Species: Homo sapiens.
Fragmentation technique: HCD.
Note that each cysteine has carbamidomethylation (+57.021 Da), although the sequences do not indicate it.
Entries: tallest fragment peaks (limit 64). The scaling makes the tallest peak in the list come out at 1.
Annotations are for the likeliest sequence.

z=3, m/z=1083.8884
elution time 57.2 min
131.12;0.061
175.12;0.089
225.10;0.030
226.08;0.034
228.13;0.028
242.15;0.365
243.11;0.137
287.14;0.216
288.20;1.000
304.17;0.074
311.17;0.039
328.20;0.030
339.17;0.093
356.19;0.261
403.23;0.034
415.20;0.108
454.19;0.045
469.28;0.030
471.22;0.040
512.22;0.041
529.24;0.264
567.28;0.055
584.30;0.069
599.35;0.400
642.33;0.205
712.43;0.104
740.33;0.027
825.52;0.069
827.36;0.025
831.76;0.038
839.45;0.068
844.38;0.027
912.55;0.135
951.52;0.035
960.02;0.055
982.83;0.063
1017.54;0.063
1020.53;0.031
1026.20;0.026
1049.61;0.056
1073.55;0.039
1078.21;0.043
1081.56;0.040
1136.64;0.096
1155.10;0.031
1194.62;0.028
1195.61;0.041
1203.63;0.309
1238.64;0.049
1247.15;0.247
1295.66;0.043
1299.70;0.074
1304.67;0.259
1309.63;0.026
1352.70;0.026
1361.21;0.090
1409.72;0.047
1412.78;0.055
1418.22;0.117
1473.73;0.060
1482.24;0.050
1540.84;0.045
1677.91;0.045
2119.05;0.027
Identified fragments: 175.12 y1; 288.20 y2; 403.23 y3; 599.35 y5; 712.43 y6; 825.52 y7; 912.55 y8; 1049.61 y9; 1136.64 y10; 1299.70 y11; 1412.78 y12; 1540.84 y13; 1677.91 y14; 839.45 y14^2+; 960.02 y16^2+; 1017.54 y17^2+; 1081.56 y18^2+; 1155.10 y19^2+; 1203.63 y20^2+; 1247.15 y21^2+; 1304.67 y22^2+; 1361.21 y23^2+; 1418.22 y24^2+; 1482.24 y25^2+; 1026.20 y26^3+; 287.14 b2; 415.20 b3; 529.24 b4; 642.33 b5; 844.38 b7; 951.52 y16-NH3^2+; 1194.62 y20-H2O^2+; 1238.64 y21-NH3^2+; 1295.66 y22-H2O^2+; 1409.72 y24-NH3^2+; 1473.73 y25-NH3^2+; 512.22 b4-NH3; 740.33 b6-NH3; 827.36 b7-NH3; 1078.21 p-NH3^3+; 225.10 internal SH; 228.13 internal NL; 242.15 internal LQ; 243.11 internal QN; 356.19 internal LQN; 469.28 internal LQNL; 471.22 internal QNLD
Ranking:
- [+42.0106]-MLQNLDSPFQDQLHQLYSHSLLPVDIR: 99%
Molecular formula: C145H225N39O44S; Monoisotopic mass: 3248.6288 Da; Share of listed intensity explained: 88%; Measured neutral mass: 3248.643 Da; Order not fixed by the main ion series: Q12-L13, P23-V24